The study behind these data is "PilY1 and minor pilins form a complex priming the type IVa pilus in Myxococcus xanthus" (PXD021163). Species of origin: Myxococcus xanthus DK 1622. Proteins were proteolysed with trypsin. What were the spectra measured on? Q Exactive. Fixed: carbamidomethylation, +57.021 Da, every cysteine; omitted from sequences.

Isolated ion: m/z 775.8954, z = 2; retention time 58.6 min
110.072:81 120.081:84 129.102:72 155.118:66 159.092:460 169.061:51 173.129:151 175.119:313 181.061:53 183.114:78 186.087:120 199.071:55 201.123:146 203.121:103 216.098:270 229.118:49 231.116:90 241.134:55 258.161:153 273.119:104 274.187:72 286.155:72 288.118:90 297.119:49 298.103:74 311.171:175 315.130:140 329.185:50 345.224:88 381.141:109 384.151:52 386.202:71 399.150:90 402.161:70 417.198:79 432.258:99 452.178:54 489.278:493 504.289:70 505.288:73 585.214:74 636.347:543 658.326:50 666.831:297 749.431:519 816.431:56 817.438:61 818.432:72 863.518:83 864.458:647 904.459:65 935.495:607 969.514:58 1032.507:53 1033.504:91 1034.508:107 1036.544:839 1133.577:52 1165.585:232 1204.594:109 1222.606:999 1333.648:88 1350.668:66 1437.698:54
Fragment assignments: 175.119 (y1 +R); 274.187 (y2 +V); 345.224 (y3 +A); 432.258 (y4 +S); 489.278 (y5 +G); 636.347 (y6 +F); 749.431 (y7 +L); 864.458 (y8 +D); 935.495 (y9 +A); 1036.544 (y10 +T); 1165.585 (y11 +E); 1222.606 (y12 +G); 1350.668 (y13 +Q); 1437.698 (y14 +S); 201.123 (b2 +LS); 329.185 (b3 +Q); 386.202 (b4 +G); 1204.594 (y12-H2O); 1333.648 (y13-NH3); 666.831 (y13-H2O++); 183.114 (b2-H2O); 311.171 (b3-H2O); 173.129 (a2); 186.087 (int. QG); 216.098 (int. SQ); 229.118 (int. DL); 273.119 (int. SQG); 288.118 (int. GET); 297.119 (int. QGE-H2O); 315.130 (int. QGE); 402.161 (int. SQGE); 120.081 (immonium F)
Putative peptide: LSQGETADLFGSAVR
Est. probability: 99%
Mods: none
Mass error: +1.7 ppm
Share of listed intensity explained: 74%
Species: Myxococcus xanthus
Residues whose order the peaks leave open: none